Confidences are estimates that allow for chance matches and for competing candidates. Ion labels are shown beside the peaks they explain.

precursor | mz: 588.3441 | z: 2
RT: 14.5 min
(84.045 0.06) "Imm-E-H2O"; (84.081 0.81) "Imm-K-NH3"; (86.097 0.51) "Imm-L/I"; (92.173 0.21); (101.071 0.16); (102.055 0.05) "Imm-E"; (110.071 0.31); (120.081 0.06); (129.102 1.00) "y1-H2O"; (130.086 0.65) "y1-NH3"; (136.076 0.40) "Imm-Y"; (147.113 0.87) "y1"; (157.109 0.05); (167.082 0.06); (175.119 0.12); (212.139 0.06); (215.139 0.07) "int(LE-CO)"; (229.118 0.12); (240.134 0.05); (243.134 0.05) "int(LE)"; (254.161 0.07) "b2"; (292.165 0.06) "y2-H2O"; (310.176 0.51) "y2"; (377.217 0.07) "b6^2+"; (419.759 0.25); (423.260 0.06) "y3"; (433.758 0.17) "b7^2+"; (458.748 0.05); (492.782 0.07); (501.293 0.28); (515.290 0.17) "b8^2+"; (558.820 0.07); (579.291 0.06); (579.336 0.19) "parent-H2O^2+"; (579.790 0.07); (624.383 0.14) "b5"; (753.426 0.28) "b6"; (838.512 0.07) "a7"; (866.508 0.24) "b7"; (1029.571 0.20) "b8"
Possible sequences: {"RPEKLELYK": "confident"}
Mods: none; Elemental formula: C54H90N14O15; Precursor error: +2.2 ppm; Backbone bonds with an ion: 5 of 8; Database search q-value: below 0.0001; Protein's organism: Aliivibrio salmonicida; Precursor neutral mass: 1174.674 Da; Order taken from the database: R1-P2, E3-L5

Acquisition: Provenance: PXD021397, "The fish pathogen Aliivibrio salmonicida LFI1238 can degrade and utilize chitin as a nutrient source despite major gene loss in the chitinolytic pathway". The analysed material came from Aliivibrio salmonicida LFI1238. Digested with trypsin. Peptides were fragmented with HCD and the spectra were recorded on Q Exactive.